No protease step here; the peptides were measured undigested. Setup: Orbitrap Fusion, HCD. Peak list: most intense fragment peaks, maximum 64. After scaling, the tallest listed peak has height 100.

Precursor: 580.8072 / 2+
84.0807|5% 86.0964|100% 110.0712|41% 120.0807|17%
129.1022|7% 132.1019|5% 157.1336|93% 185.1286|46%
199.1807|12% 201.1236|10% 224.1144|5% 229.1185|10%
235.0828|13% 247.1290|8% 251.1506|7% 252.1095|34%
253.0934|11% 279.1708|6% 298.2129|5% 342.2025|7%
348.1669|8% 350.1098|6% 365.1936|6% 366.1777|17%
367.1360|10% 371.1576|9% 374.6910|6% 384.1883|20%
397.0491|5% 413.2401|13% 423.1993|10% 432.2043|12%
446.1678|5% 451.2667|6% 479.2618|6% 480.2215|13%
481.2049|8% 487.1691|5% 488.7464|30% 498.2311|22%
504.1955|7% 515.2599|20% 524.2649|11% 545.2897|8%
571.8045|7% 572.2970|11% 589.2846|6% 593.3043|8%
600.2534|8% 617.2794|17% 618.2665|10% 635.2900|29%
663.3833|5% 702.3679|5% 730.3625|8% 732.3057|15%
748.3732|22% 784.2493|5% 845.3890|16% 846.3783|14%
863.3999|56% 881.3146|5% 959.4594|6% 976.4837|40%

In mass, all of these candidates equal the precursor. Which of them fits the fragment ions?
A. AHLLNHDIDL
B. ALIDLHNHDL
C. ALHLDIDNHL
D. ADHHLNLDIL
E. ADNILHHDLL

ALIDLHNHDL (B). How many b and y ions match? 4 for A, 17 for B, 8 for C, 3 for D and 3 for E.

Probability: 0.99
Fragment ions:
86.0964	Imm-L/I
110.0712	Imm-H
132.1019	y1
157.1336	a2
185.1286	b2
224.1144	internal HN-CO
229.1185	y2-H2O
247.1290	y2
251.1506	internal LH
252.1095	internal HN
253.0934	internal HD
298.2129	b3
342.2025	internal LID
365.1936	internal LHN
366.1777	y3-H2O
367.1360	internal NHD
374.6910	y6 2+
384.1883	y3
413.2401	b4
423.1993	y7-H2O 2+
432.2043	y7 2+
479.2618	internal IDLH
480.2215	y4-H2O
481.2049	y4-NH3
488.7464	y8 2+
498.2311	y4
504.1955	internal HNHD
515.2599	b9 2+
545.2897	y9 2+
571.8045	precursor-H2O 2+
572.2970	precursor-NH3 2+
617.2794	y5-H2O
618.2665	y5-NH3
635.2900	y5
663.3833	b6
730.3625	y6-H2O
748.3732	y6
845.3890	y7-H2O
846.3783	y7-NH3
863.3999	y7
959.4594	y8-NH3
976.4837	y8